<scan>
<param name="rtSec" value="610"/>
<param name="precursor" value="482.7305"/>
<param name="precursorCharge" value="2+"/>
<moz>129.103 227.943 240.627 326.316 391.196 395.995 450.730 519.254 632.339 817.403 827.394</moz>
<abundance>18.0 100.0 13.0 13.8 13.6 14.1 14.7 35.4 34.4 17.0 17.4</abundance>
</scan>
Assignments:
y3 +SER 391.196
y4 +Q 519.254
y5 +L 632.339
y7 +GQ 817.403
p-CH4SO²⁺ 450.730
Potential peptides: {"M[Oxidation]GQLQSER": "99%"}
Formula: C37H65N13O15S; Matched intensity: 39%; Measured neutral mass: 963.446 Da; Order not shown by the fragments: G2-Q3, S6-R8

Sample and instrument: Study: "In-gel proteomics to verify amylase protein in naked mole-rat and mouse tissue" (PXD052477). Species in the dataset: Mus musculus and Heterocephalus glaber. Conditions of this sample: extract: in-gel tryptic digest. Proteins were digested with trypsin. Fragment spectra were generated by HCD and measured on Orbitrap Exploris 480.